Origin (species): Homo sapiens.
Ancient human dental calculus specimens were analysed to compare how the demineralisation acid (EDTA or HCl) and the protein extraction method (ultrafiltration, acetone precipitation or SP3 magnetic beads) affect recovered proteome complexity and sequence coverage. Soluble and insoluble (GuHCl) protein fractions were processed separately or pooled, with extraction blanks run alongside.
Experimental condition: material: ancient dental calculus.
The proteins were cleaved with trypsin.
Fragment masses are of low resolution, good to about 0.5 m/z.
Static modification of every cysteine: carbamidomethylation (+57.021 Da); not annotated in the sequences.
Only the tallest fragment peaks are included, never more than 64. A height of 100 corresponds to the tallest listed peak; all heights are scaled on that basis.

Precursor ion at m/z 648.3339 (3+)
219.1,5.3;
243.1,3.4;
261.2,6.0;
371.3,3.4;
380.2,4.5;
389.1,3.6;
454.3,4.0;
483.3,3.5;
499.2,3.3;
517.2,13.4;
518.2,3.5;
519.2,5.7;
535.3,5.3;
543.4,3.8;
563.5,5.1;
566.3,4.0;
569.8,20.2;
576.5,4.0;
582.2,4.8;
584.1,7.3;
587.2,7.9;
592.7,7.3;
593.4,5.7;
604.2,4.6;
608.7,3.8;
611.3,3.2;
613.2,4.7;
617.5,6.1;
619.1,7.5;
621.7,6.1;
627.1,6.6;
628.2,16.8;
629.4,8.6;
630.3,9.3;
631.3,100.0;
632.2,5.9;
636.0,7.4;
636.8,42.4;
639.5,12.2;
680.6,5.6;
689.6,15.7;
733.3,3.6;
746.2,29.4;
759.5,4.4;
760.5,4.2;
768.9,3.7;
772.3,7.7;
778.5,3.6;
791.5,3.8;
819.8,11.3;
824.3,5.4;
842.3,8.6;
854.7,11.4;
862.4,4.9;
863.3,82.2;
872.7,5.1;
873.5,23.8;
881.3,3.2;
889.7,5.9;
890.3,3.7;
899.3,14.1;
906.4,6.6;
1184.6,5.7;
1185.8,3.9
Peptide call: FASFIDKVQ(deam)FLEQQNK
How sure: almost certain, 98%
Other candidates: n/a
Mods: deamidation on Q9
Formula: C90H135N21O27
Share of listed intensity explained: 41%
Protein: Keratin, type II cytoskeletal 4 (KRT4, P19013)
Order not shown by the fragments: F1-A2, D6-Q9, L11-E12
Fragment matches:
mz,ion
261.2,y2
389.1,y3
517.2,y4
759.5,y6
906.4,y7
689.6,y11 2+
746.2,y12 2+
819.8,y13 2+
863.3,y14 2+
219.1,b2
566.3,b5
1184.6,b10
842.3,b14 2+
899.3,b15 2+
499.2,y4-H2O
628.2,y5-H2O
569.8,y14-H2O 3+
791.5,b7-H2O
629.4,y5-H2O iso1
1185.8,b10 iso1